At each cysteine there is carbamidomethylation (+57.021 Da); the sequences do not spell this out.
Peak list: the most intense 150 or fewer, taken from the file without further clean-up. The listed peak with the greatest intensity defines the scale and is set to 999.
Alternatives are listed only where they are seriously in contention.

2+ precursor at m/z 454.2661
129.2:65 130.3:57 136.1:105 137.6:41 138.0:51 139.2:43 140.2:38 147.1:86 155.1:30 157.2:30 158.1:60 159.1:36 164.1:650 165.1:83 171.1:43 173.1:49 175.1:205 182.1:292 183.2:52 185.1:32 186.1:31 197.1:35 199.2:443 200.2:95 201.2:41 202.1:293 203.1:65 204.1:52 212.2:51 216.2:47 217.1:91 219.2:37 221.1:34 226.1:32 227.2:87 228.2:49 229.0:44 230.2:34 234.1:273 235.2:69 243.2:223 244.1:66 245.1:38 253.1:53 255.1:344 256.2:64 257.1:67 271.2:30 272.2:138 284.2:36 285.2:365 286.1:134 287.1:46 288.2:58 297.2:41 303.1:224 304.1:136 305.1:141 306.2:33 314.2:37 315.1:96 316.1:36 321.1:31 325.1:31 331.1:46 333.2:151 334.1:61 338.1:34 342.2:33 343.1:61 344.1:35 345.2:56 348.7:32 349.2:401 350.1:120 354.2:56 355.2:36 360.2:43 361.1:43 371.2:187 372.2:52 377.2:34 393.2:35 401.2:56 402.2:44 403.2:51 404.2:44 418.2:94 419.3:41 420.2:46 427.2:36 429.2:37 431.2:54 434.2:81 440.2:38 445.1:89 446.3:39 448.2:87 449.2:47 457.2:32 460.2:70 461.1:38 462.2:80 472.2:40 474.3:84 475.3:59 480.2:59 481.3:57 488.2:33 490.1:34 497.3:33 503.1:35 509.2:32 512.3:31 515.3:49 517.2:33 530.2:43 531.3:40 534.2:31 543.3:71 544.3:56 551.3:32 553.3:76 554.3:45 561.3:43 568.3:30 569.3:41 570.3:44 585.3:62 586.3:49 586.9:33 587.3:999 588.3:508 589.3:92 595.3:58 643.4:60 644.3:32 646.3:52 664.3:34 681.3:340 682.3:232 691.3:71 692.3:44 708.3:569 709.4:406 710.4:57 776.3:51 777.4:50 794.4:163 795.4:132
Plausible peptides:
* ILSNFVSK [highly likely]
Mods: none | Molecular formula: C42H70N10O12 | Precursor mass error: +0.2 ppm | Intensity explained: 14% | Bond coverage: 7 of 7 | Protein match: Imidazole glycerol phosphate synthase subunit HisH (hisH, Q113E7) | Organism: Trichodesmium erythraeum | Precursor neutral mass: 906.518 Da
Assignments:
147.1	y1
199.2	a2
217.1	y2-NH3
227.2	b2
234.1	y2
314.2	b3
315.1	y3-H2O
333.2	y3
445.1	parent-H2O 2+
462.2	y4-H2O
480.2	y4
681.3	y6
794.4	y7

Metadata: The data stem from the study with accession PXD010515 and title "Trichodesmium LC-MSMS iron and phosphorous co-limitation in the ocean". Taxonomy: Trichodesmium erythraeum IMS101. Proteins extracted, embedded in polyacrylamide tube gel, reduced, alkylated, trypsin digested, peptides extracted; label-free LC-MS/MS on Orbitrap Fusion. Recorded for this sample: strain: IMS101. Proteolysis: trypsin. Mass spectrometer used: Orbitrap Fusion. Fragment m/z values are accurate only to about 0.5.